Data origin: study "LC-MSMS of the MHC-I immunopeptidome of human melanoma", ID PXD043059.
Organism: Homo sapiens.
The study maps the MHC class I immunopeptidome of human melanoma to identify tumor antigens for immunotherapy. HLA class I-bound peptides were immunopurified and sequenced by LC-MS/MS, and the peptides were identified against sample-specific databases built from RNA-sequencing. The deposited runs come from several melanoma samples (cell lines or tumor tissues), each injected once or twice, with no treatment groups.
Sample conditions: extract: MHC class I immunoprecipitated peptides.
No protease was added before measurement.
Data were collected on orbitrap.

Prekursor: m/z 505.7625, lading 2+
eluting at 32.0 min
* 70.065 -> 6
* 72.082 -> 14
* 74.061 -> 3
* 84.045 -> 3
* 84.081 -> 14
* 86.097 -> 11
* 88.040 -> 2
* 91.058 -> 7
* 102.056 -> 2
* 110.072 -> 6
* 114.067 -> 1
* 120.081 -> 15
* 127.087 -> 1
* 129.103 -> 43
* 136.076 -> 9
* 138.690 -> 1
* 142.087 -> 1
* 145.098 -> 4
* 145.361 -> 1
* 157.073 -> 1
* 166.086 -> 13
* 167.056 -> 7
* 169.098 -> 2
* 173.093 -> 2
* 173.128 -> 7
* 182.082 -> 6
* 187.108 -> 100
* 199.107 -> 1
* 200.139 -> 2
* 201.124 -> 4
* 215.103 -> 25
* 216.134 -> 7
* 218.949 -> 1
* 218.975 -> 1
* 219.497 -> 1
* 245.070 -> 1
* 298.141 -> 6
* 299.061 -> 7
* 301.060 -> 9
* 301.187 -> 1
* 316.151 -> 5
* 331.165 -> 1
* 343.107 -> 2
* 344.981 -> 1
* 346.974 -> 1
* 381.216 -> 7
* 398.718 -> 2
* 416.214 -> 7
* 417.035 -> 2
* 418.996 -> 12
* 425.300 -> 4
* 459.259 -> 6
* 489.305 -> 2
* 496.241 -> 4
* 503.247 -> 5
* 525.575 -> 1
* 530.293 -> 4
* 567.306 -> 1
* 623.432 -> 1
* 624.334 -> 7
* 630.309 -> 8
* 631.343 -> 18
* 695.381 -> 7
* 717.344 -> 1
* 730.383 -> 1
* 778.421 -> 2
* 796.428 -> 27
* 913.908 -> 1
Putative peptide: DVTAKDSKF - very strong
Modified residues: none; Elemental formula: C44H71N11O16; Precursor mass error: +2.4 ppm; Matched intensity: 61%; Cleavages seen: 7 of 8; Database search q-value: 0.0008; From protein: Protein AHNAK2 (AHNAK2, Q8IVF2); Species: Homo sapiens; Precursor neutral mass: 1009.510 Da
Assigned peaks: 72.082 = Imm-V | 74.061 = Imm-T | 84.081 = Imm-K-NH3 | 88.040 = a1 | 120.081 = Imm-F | 145.098 = internal-TA-CO | 166.086 = y1 | 173.093 = internal-TA | 173.128 = internal-VT-CO | 187.108 = a2 | 200.139 = internal-AK | 201.124 = internal-VT | 215.103 = b2 | 216.134 = internal-SK | 298.141 = b3-H2O | 301.187 = internal-TAK | 316.151 = b3 | 381.216 = y3 | 398.718 = y7++ | 416.214 = internal-TAKD | 459.259 = internal-KDSK | 496.241 = y4 | 624.334 = y5 | 630.309 = b6 | 695.381 = y6 | 717.344 = b7 | 778.421 = y7-H2O | 796.428 = y7